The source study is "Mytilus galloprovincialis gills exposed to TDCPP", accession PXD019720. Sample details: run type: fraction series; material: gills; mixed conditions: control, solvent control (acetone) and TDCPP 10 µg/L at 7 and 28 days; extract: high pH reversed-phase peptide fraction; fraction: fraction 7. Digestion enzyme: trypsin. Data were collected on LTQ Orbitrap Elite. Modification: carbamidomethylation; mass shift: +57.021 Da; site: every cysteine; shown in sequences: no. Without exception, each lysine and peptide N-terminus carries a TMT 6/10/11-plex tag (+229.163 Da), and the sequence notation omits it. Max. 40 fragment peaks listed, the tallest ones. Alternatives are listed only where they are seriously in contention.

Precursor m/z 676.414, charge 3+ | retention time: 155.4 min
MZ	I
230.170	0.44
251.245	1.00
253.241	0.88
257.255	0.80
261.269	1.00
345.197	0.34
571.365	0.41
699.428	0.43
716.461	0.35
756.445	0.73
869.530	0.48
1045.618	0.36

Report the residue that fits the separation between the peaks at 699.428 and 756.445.
The residue mass of glycine (G) is 57.021, which matches the gap of 57.017.

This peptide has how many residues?
14 residues in total.

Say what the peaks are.
716.461 y4+; 1045.618 y7+ +TVE; 345.197 b1+ +D; 571.365 b3+ +LI; 699.428 b4+ +Q; 756.445 b5+ +G; 869.530 b6+ +L; 230.170 tag ion

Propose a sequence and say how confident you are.
  DLIQGLLTVEPSKR	99%

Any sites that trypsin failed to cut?
Yes, 1: after K13.